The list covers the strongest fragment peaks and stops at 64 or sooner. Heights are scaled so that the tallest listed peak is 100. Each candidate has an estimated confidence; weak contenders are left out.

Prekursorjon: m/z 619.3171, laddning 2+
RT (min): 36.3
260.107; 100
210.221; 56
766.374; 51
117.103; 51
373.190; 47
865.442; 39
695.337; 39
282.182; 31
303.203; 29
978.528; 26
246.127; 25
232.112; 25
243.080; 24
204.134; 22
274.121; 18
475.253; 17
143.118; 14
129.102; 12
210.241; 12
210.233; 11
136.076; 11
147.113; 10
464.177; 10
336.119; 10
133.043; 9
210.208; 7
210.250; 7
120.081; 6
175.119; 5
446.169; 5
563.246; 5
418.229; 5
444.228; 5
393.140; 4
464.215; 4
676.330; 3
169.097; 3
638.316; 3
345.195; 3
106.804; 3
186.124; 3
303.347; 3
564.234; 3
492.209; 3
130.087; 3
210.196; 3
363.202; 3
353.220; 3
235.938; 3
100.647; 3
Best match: VC(cam)LVAGYGDVGK
Confidence in the match: very strong, 99%
Modifications: carbamidomethylation on C2; Chemical formula: C54H88N14O17S; Error: +1.9 ppm; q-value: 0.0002
Fragment ions: 260.11: b2 | 766.37: y8 | 373.19: b3 | 865.44: y9 | 695.34: y7 | 303.20: y3 | 978.53: y10 | 246.13: internal C(cam)L-CO | 232.11: a2 | 204.13: y2 | 274.12: internal C(cam)L | 475.25: y5 | 129.10: y1-H2O | 136.08: imm. Y | 147.11: y1 | 336.12: internal YGD | 133.04: imm. C(cam) | 418.23: y4 | 444.23: internal C(cam)LVA | 393.14: internal GYGD | 638.32: y6 | 345.20: a3 | 186.12: y2-H2O | 130.09: y1-NH3

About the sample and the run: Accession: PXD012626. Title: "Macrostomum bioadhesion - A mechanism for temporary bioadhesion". The specimen is from Macrostomum lignano. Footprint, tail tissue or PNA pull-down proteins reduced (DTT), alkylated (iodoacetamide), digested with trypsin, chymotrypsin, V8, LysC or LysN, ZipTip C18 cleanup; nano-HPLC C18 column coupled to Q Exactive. The sample: strain: DV1; material: tail tissue; extract: deglycosylated. Proteins were digested with trypsin. Instrument and fragmentation method: Q Exactive, HCD.